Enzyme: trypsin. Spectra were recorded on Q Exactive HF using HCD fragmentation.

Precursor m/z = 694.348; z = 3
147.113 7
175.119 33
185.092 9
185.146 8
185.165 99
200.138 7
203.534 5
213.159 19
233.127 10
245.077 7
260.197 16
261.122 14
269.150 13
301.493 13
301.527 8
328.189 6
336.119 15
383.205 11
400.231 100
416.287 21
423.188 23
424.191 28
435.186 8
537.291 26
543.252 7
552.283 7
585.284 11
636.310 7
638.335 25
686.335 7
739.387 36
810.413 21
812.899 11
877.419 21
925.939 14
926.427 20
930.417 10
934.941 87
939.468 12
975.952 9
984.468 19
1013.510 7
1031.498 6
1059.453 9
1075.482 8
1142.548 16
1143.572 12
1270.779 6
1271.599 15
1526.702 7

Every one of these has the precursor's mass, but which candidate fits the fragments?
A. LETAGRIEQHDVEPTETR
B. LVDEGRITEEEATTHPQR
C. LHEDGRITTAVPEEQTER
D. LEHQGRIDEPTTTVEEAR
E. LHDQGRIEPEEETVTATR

LVDEGRITEEEATTHPQR, option B. Count of matched b and y ions: 2 for A, 18 for B, 2 for C, 2 for D and 2 for E.

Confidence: 99%
Assignments: y3 400.231, a2 185.165, y16++ 934.941, y6 739.387, y1 175.119, y4 537.291, y5 638.335, y15++ 877.419, y7 810.413, y16-NH3++ 926.427, y17++ 984.468, b2 213.159, b10 1142.548, b11 1271.599, y16-H2O++ 925.939, y4++ 269.150, y8 939.468, y14++ 812.899, y15+++ 585.284, y3-NH3 383.205, y17-NH3++ 975.952, b11++ 636.310, int DE 245.077, b9 1013.510, b3 328.189